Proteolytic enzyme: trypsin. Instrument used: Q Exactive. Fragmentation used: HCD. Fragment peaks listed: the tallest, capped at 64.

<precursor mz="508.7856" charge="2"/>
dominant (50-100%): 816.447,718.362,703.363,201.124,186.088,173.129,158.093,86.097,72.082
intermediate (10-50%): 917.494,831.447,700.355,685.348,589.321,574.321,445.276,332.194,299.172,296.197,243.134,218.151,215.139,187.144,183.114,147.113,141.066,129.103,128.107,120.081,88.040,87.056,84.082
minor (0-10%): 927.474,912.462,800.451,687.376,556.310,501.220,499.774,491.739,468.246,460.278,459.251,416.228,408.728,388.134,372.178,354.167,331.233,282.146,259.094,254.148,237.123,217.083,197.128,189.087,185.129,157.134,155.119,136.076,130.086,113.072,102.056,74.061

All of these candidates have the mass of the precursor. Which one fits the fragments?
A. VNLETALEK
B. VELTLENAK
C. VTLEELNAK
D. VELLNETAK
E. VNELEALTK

C; VTLEELNAK. The number of matched b and y ions is 4 for A, 6 for B, 11 for C, 4 for D and 3 for E.

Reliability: 99%
Fragment assignments:
  72.082 imm(V)
  74.061 imm(T)
  84.082 imm(K-NH3)
  86.097 imm(L/I)
  87.056 imm(N)
  102.056 imm(E)
  129.103 y1-H2O
  130.086 y1-NH3
  147.113 y1
  158.093 internal NA-CO
  173.129 a2
  183.114 b2-H2O
  186.088 internal NA
  187.144 internal TL-CO
  197.128 internal TL-H2O
  201.124 b2
  215.139 internal TL
  218.151 y2
  243.134 internal LE
  259.094 internal EE
  296.197 b3-H2O
  299.172 internal LNA
  332.194 y3
  354.167 internal LEE-H2O
  372.178 internal LEE
  408.728 y7^2
  445.276 y4
  459.251 y8^2
  556.310 y5-H2O
  574.321 y5
  685.348 y6-H2O
  703.363 y6
  816.447 y7
  917.494 y8